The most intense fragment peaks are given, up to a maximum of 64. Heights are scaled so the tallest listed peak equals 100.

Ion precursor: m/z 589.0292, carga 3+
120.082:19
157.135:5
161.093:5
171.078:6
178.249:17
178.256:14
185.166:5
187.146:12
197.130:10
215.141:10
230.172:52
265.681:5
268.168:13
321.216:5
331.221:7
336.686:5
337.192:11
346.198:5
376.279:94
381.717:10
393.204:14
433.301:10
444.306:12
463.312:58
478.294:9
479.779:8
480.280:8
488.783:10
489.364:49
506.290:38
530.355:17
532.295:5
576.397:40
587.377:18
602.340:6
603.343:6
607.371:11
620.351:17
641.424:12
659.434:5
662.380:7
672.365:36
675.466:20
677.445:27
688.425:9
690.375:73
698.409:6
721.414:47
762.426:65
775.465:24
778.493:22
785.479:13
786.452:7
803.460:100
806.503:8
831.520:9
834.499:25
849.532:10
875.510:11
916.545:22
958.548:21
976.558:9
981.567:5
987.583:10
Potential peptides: {"[+229.1629]-M[+31.9898]IPSLLATSTLK[+229.1629]": 0.90}
Elemental formula: C73[13C]8H143N15[15N]2O23S | Calculated monoisotopic mass: 1764.0473 Da | Explained intensity: 51% | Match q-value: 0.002 | Protein: 3-isopropylmalate dehydrogenase (leuB, Q24XT2) | Location: 110-121 | Protein's organism: Desulfitobacterium hafniense | Measured neutral mass: 1764.066 Da
Explained peaks: 376.279 [y1] | 489.364 [y2] | 677.445 [y4] | 778.493 [y5] | 849.532 [y6] | 393.204 [b1] | 506.290 [b2] | 603.343 [b3] | 690.375 [b4] | 803.460 [b5] | 916.545 [b6] | 987.583 [b7] | 659.434 [y4-H2O] | 831.520 [y6-H2O] | 672.365 [b4-H2O] | 478.294 [a2] | 662.380 [a4] | 775.465 [a5] | 187.146 [internal TL-CO] | 197.130 [internal TL-H2O] | 215.141 [internal TL] | 230.172 [tag ion]

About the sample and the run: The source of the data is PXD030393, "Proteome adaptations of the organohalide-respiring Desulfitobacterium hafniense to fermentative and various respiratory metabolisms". The sample is from Desulfitobacterium hafniense DCB-2. Conditions of this sample: strain: DCB-2; material: cells; extract: OFF-Gel peptide fraction; fraction: 12. Digestion protease: trypsin. The fragmentation method was HCD, and the measurements were made on Orbitrap Fusion Lumos.